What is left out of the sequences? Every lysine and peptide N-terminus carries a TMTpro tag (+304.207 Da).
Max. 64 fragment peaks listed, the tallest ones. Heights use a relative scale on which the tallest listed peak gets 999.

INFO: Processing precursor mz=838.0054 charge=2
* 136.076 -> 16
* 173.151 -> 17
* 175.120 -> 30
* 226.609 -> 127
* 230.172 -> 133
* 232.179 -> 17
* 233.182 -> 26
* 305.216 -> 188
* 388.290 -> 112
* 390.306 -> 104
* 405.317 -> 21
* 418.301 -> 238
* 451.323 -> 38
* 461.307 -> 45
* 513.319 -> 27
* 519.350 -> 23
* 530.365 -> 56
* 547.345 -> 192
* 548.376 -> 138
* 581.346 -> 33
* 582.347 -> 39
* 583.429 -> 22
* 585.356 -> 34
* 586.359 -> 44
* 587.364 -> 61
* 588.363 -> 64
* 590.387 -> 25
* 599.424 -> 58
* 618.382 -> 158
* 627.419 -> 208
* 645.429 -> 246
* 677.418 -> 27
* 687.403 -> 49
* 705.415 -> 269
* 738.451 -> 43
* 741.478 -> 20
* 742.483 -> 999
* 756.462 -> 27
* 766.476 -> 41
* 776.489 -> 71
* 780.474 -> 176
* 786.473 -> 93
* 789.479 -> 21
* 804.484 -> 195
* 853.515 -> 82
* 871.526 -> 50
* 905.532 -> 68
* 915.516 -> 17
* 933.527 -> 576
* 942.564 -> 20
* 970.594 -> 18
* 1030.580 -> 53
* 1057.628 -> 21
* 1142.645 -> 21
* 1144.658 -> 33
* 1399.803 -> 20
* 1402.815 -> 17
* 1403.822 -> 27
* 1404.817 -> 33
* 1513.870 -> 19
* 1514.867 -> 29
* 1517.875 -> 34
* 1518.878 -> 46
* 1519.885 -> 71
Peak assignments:
ion	m/z
cleaved tag	305.216
a1	390.306
b1	418.301
a2	519.350
y2-H2O	530.365
b2	547.345
y2	548.376
a3	590.387
b3	618.382
y3-H2O	627.419
y3	645.429
a4	677.418
b4-H2O	687.403
b4	705.415
y4	742.483
int EPPK	756.462
a5	776.489
b9++	780.474
b5-H2O	786.473
b5	804.484
y5-H2O	853.515
y5	871.526
a6	905.532
b6-H2O	915.516
b6	933.527
y6	970.594
b7	1030.580
y7	1057.628
What it could be:
1. IEASVEPPKP | 99%
Mods: only the fixed ones
Elemental formula: C64[13C]14H129N13[15N]4O22
Precursor mass error: +6.8 ppm
Matched intensity: 75%
Source protein: Opioid growth factor receptor (Ogfr, Q99PG2)
Position in protein: 624-633
Organism: Mus musculus
Order not fixed by the main ion series: none

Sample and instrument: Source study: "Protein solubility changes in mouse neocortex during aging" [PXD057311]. The sample comes from Mus musculus. The sample: run type: fraction series; material: neocortex; fraction: basic pH fraction 64. Digestion was done with trypsin. How were the spectra acquired? On Orbitrap Exploris 480, using HCD.